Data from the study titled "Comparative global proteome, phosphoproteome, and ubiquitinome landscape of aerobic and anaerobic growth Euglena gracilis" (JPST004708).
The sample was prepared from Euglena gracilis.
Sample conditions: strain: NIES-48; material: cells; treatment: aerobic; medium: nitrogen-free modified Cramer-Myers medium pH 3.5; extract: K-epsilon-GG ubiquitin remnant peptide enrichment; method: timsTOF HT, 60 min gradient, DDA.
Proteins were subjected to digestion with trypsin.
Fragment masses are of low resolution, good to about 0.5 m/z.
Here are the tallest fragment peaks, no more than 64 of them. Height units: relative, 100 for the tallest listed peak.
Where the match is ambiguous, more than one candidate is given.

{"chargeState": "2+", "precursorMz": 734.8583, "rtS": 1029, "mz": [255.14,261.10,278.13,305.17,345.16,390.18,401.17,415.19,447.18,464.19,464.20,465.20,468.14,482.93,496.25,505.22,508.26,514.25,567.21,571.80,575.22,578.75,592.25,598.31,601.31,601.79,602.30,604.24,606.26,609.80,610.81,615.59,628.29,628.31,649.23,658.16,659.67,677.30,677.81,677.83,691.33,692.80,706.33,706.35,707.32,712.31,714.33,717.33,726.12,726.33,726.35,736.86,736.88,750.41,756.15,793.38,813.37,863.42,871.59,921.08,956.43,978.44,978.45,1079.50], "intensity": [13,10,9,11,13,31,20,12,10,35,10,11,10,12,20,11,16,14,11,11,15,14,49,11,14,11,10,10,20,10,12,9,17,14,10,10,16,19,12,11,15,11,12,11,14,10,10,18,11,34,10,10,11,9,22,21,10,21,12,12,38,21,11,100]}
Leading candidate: K[+114.0429]FTDATVQADMK [0.99]
Modified residues: a diglycine remnant of ubiquitin on K1
Chemical formula: C62H101N17O22S
Mass error: -0.5 ppm
Explained intensity: 36%
Bond coverage: 8 of 11
Protein: Heat shock protein 70 (Q6WGI4)
Location: 58-69
Measured neutral mass: 1467.702 Da
Order taken from the database: K1-F2, A9-D10, M11-K12
What each peak is: y2 at 278.13 | y4 at 464.19 | y5 at 592.25 | y6 at 691.33 | y8 at 863.42 | y9 at 978.44 | y10 at 1079.50 | b2 at 390.18 | b4 at 606.26 | b5 at 677.30 | y2-NH3 at 261.10 | y4-NH3 at 447.18 | y5-NH3 at 575.22 | a5 at 649.23 | p-H2O^2 at 726.12